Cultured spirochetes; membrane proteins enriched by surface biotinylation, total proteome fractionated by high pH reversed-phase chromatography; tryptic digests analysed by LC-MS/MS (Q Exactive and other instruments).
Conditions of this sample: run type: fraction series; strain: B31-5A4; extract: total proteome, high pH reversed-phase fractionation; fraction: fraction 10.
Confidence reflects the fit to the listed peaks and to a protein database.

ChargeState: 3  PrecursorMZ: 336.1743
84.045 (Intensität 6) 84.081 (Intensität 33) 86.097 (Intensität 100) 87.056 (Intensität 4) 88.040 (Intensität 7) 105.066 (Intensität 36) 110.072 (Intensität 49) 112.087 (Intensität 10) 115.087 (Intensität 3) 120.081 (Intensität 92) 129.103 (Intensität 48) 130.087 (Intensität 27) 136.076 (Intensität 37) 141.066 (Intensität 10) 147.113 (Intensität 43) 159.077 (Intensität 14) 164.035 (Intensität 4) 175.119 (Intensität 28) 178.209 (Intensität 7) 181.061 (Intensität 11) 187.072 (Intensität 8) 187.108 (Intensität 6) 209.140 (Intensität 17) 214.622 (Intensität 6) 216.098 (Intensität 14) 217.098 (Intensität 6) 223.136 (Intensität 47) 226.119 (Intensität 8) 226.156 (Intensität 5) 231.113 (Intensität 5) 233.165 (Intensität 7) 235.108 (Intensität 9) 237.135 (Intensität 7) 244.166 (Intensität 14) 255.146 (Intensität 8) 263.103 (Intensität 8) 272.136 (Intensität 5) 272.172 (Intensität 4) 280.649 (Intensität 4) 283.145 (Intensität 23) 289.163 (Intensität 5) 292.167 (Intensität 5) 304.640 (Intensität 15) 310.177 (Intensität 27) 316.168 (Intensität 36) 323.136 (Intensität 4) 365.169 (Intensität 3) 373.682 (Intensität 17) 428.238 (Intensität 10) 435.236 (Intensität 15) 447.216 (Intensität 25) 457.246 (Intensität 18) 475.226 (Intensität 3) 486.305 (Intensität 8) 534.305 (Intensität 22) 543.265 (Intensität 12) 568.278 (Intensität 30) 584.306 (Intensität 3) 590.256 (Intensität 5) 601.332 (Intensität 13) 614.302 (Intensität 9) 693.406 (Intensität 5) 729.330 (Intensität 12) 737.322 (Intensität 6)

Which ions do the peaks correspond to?
86.097: imm. L/I | 120.081: imm. F | 223.136: y3++ | 316.168: y5++ | 175.119: y1 | 373.682: y6++ | 729.330: y6-NH3 | 543.265: y4-NH3 | 428.238: y3-NH3 | 112.087: imm. R-NH3 | 614.302: y5-NH3 | 88.040: imm. D | 233.165: a2 | 214.622: y3-NH3++ | 272.136: y4-NH3++ | 280.649: y4++ | 87.056: imm. N | 365.169: y6-NH3++

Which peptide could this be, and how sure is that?
IFDAN[+0.9840]NRR
P(correct): 98%

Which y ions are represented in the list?
y1, y3, y4, y5 and y6.

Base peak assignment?
m/z 86.097 = imm. L/I; the immonium ion of leucine or isoleucine.

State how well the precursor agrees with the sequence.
+1.9 ppm, based on a calculated m/z of 336.1737.